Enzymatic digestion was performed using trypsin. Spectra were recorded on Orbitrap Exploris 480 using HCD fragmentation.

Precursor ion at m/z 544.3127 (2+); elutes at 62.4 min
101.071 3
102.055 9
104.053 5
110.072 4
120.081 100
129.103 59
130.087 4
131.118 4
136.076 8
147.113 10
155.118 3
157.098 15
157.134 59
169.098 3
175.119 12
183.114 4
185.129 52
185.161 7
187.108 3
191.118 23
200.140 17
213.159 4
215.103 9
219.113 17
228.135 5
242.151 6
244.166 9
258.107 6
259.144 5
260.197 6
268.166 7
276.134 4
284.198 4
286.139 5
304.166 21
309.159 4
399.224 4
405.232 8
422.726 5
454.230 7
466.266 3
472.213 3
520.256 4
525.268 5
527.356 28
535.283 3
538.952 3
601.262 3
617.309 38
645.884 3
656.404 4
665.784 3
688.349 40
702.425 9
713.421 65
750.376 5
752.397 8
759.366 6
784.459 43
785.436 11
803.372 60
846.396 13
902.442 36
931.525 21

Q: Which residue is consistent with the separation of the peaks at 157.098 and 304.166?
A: The observed gap, 147.068, agrees with the residue mass of phenylalanine (F), 147.068.

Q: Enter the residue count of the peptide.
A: A total of 11 residues.

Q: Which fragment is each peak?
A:
mz,ion
147.113,y1
260.197,y2
527.356,y5
656.404,y6
713.421,y7
784.459,y8
931.525,y9
466.266,y9^2
157.098,b2
304.166,b3
130.087,y1-NH3
129.103,a2
258.107,int(AGE)
268.166,int(PAV)
276.134,int(FAG)
284.198,int(AVI)
102.055,E immonium
120.081,F immonium

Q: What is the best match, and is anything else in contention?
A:
* GVFAGEPAVIK (firm, 99%)

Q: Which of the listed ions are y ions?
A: y1, y2, y5, y6, y7, y8 and y9.